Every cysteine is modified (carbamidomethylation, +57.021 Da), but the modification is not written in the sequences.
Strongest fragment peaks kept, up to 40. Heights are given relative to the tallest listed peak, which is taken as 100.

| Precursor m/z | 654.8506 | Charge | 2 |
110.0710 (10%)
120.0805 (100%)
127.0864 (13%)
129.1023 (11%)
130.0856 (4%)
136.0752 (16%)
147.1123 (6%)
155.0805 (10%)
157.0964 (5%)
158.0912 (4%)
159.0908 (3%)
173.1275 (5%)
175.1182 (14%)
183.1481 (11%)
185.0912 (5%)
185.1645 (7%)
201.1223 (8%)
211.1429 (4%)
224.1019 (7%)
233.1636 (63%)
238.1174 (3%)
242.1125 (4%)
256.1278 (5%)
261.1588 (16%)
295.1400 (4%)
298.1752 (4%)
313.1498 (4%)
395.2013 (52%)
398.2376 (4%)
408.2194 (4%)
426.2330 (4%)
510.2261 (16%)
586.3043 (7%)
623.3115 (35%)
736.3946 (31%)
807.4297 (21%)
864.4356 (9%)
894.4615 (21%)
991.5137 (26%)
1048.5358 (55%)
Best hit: FLGPSALLN[Deamidated]GYR
Reliability: 0.99
Modified residues: deamidation on N9
Chemical formula: C61H93N15O17
Theoretical neutral mass: 1307.6874 Da
Error: -0.6 ppm
Intensity explained: 83%
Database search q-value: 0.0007
Stretches of unproven order: F1-L2, G10-Y11
Fragment ions:
- 120.0805: F immonium
- 127.0864: GP-CO internal
- 136.0752: Y immonium
- 155.0805: GP internal
- 157.0964: PS-CO internal
- 158.0912: y1-NH3
- 175.1182: y1
- 185.0912: PS internal
- 224.1019: GPS-H2O internal
- 233.1636: a2
- 238.1174: PSA-H2O internal
- 242.1125: GPS internal
- 256.1278: PSA internal
- 261.1588: b2
- 313.1498: GPSA internal
- 395.2013: y3
- 510.2261: y4
- 623.3115: y5
- 736.3946: y6
- 807.4297: y7
- 894.4615: y8
- 991.5137: y9
- 1048.5358: y10

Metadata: Protein cleavage by trypsin. The instrument in this experiment was Q Exactive. Fragment m/z values are singly charged equivalents where a charge could be assigned, and as recorded otherwise.